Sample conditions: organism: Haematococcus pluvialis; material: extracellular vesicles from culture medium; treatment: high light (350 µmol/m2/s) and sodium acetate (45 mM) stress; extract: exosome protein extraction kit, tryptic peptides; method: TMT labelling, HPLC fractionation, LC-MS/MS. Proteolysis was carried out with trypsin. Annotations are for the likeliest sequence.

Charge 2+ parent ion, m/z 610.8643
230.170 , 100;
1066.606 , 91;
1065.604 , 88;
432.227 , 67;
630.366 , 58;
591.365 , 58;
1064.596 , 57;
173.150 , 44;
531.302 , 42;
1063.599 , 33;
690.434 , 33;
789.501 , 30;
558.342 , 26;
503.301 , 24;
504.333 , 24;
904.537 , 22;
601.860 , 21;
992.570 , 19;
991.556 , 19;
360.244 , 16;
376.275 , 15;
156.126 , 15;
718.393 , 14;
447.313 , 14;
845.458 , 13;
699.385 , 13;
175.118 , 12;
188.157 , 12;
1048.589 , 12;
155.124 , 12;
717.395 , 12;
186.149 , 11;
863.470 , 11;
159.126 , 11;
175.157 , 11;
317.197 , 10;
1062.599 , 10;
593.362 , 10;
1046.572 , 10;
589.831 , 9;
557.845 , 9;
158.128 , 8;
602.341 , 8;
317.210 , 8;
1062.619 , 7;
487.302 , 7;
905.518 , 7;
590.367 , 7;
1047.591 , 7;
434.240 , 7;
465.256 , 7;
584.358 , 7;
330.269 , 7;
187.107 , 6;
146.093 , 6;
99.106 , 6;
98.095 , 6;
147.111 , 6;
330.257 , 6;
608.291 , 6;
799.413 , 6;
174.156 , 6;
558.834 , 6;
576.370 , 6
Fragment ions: {"y1 +K[TMT6plex]": 376.275, "y2 +A": 447.313, "y3 +G": 504.333, "y4 +S": 591.365, "y5 +V": 690.434, "y6 +V": 789.501, "y7 +D": 904.537, "b1 +[TMT6plex]-S": 317.197, "b2 +D": 432.227, "b3 +V": 531.302, "b4 +V": 630.366, "b5 +S": 717.395, "b7 +GA": 845.458, "y3-NH3": 487.302, "b5-H2O": 699.385, "a3": 503.301, "p-H2O++": 601.860, "whole tag": 230.170}
Assignment: [TMT6plex]-SDVVSGAK[TMT6plex]
Est. probability: 99%
Competing matches: none found
Modifications: a TMT 6/10/11-plex tag on the N-terminus and a TMT 6/10/11-plex tag on K8
Monoisotopic mass: 1219.7178 Da
Mass error: -3.1 ppm
Matched intensity: 44%
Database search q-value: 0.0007
Protein: Nucleosome assembly protein (HaLaN_23776, A0A699ZSX3)
Residues: 74-81